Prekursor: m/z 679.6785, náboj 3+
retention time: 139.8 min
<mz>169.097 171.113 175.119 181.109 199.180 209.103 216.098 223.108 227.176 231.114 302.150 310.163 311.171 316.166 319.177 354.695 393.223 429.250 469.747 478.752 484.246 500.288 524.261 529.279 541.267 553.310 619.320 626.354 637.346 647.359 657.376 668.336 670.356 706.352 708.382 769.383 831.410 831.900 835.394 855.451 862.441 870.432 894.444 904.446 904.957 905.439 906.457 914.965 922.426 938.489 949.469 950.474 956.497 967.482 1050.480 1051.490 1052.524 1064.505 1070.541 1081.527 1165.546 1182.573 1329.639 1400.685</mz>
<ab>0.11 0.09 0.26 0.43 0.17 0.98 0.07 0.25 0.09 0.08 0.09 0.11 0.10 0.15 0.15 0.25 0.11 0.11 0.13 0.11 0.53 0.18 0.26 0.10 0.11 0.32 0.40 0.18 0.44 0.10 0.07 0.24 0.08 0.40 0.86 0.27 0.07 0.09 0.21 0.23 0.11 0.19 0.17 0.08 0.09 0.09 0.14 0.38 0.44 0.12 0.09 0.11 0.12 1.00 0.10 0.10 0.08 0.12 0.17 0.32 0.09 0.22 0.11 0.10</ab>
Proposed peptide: HAPAFLAFTNPTTN[+0.9840]SYKR - confident
Modifications: deamidation on N14; Formula: C93H137N25O27; Precursor mass error: +1.0 ppm; Observed mass: 2036.014 Da
Peak assignments:
- int(AP), 169.10
- y1, 175.12
- a2, 181.11
- b2, 209.10
- int(TN), 216.10
- int(PAF), 316.17
- b6 2+, 319.18
- b7 2+, 354.70
- int(PAFL), 429.25
- b9-H2O 2+, 469.75
- b9 2+, 478.75
- y8 2+, 484.25
- int(PAFLA), 500.29
- b5, 524.26
- y9 2+, 541.27
- y4, 553.31
- b6, 637.35
- int(PAFLAF), 647.36
- y5, 668.34
- b7, 708.38
- y6, 769.38
- b8, 855.45
- y7, 870.43
- y16-NH3 2+, 906.46
- y16 2+, 914.97
- b9-H2O, 938.49
- y8-H2O, 949.47
- y8-H2O isotope, 950.47
- b9, 956.50
- y8, 967.48
- b10-H2O, 1052.52
- y9-NH3, 1064.51
- b10, 1070.54
- y9, 1081.53
- y10-NH3, 1165.55
- y10, 1182.57
- y11, 1329.64
- y12, 1400.69

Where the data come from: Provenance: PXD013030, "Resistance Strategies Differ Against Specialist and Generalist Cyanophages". Recorded for this sample: organism: Synechococcus; treatment: cyanophage infection. The protease used was trypsin. Recorded with HCD fragmentation (instrument: Q Exactive).